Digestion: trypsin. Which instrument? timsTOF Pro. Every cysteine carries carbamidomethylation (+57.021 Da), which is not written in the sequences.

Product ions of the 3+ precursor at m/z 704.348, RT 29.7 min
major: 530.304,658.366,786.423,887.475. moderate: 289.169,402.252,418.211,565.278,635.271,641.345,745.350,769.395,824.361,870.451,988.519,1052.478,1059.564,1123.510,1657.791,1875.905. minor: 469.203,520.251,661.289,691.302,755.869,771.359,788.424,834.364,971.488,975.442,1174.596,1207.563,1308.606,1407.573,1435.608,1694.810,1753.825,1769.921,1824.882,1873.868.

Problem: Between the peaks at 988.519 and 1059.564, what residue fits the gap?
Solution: Subtraction gives 71.045, which matches the residue mass of alanine (A) (71.037).

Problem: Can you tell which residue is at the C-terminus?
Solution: Arginine [R].

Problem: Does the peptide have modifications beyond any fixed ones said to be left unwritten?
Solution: None.

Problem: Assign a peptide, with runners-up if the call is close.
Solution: AFAQFGSDLDATTQQQLNR
How sure: almost certain
Other contenders: -

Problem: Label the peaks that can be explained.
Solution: 402.252 is y3, 530.304 is y4, 658.366 is y5, 786.423 is y6, 887.475 is y7, 988.519 is y8, 1059.564 is y9, 1174.596 is y10, 418.211 is b4, 565.278 is b5, 824.361 is b8, 1052.478 is b10, 1123.510 is b11, 641.345 is y5-17, 769.395 is y6-17, 870.451 is y7-17, 971.488 is y8-17, 1875.905 is y17-17

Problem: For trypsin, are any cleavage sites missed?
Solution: No, none.